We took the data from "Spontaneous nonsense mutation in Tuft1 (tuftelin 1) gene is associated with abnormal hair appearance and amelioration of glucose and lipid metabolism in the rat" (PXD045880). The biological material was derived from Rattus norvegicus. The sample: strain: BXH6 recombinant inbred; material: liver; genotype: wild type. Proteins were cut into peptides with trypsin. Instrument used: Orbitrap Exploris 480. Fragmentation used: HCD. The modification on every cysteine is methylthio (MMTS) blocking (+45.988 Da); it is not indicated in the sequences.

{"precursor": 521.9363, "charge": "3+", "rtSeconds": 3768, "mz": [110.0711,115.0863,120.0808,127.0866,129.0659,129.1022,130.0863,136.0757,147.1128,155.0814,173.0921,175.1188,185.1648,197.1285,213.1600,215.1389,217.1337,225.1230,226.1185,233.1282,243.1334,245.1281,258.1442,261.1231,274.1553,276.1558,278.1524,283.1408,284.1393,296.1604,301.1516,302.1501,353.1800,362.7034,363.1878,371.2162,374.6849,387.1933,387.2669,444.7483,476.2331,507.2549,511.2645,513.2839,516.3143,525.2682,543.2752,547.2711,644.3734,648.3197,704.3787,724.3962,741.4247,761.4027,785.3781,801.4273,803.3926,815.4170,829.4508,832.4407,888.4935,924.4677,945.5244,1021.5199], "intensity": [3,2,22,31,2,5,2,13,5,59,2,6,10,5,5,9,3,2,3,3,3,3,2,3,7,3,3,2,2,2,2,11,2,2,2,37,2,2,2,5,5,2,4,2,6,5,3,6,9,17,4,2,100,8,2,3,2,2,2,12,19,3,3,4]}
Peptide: EIAGATPYITAAEEK, probability 0.99
Formula: C69H110N16O25; Intensity explained: 21%; Order not shown by the fragments: E1-I2, A3-T6, A12-E13
Peak assignments:
ion	m/z
y1	147.11
y2	276.16
y4	476.23
y5	547.27
y6	648.32
y7	761.40
y8	924.47
y9	1021.52
y9 2+	511.26
b2	243.13
b6	543.28
b8	803.39
y1-H2O	129.10
y1-NH3	130.09
y2-H2O	258.14
b2-H2O	225.12
b3-H2O	296.16
b4-H2O	353.18
b6-H2O	525.27
b8-H2O	785.38
a2	215.14
int. AGAT	301.15
immonium Y	136.08
Apparently also in the isolation window: GPFPQELVR, 2+, precursor 521.79. Ions: b2 155.08, y1 175.12, b3 302.15, y4 516.31, y5 644.37, y6 741.42, y7 888.49